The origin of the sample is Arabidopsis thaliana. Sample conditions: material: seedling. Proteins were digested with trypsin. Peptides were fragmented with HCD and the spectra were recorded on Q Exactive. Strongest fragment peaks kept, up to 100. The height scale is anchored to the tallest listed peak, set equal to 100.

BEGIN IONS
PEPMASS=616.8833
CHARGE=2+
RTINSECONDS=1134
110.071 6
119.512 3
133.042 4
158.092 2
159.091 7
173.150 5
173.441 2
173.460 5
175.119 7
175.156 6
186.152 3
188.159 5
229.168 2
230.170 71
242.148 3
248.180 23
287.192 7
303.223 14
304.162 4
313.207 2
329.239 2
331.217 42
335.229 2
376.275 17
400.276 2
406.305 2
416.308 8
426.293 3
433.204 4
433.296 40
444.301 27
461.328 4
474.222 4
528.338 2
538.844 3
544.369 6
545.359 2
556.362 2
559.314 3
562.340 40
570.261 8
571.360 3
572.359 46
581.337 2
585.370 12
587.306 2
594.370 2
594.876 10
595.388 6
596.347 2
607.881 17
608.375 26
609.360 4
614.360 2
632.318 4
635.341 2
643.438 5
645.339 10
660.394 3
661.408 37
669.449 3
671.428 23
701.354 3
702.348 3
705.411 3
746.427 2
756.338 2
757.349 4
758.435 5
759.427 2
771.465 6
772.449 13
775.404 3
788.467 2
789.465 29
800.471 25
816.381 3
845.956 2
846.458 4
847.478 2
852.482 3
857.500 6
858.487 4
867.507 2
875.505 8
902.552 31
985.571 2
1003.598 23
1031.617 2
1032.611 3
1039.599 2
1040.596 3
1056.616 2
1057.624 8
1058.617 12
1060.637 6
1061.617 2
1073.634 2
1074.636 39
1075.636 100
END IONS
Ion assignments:
ion	m/z
y1	376.275
y2	433.296
y3	562.340
y4	661.408
y5	789.465
y6	902.552
b1	331.217
b2	444.301
b3	572.359
b4	671.428
b5	800.471
b2-H2O	426.293
a1	303.223
a2	416.308
a3	544.369
a4	643.438
precursor-H2O++	607.881
precursor-NH3++	608.375
int LQ	242.148
tag ion	230.170
Peptide call: [TMT6plex]-TLQVEGK[TMT6plex]
Est. probability: 0.99
Molecular formula: C49[13C]8H99N11[15N]2O16
Theoretical neutral mass: 1231.7542 Da
Bonds covered: 6 of 6
Stretches of unproven order: none